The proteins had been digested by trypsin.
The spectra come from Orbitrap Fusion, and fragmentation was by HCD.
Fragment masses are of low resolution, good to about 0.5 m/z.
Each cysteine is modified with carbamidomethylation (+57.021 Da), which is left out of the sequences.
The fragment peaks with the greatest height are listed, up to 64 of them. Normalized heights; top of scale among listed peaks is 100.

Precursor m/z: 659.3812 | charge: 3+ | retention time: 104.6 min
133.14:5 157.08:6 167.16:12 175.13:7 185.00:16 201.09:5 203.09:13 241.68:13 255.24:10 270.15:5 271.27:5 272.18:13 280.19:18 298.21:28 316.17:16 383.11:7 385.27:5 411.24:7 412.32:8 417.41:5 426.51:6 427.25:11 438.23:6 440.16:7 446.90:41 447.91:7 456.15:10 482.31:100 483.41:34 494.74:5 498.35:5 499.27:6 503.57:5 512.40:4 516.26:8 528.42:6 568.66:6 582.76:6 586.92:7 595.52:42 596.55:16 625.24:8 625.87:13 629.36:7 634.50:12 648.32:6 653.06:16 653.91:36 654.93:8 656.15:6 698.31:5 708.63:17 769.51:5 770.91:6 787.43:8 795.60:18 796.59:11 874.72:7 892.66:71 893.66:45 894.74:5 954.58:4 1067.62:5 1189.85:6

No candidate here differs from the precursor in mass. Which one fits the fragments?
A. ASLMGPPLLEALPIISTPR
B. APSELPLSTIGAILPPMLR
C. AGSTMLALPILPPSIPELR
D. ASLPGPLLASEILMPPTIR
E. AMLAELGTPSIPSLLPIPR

Answer E: AMLAELGTPSIPSLLPIPR. Matched b and y ion counts: 4 for A, 10 for B, 4 for C, 3 for D and 18 for E.

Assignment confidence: 99%
Fragment annotation: {"y2+ +PR": 272.18, "y3+ +I": 385.27, "y4+ +P": 482.31, "y4++": 241.68, "y6+ +LL": 708.63, "y7+ +S": 795.60, "y8+ +P": 892.66, "y8++": 446.90, "y9++ +I": 503.57, "y11+ +PS": 1189.85, "b2+ +AM": 203.09, "b3+ +L": 316.17, "b5+ +AE": 516.26, "b6+ +L": 629.36, "b8+ +GT": 787.43, "y1-H2O+": 157.08, "y2-NH3+": 255.24, "b5-H2O+": 498.35, "b8-H2O+": 769.51, "b13-H2O++": 625.87, "b3-H2O+ or y5++": 298.21, "y5+ or y11++": 595.52, "y4+ isotope": 483.41, "y8+ isotope": 893.66}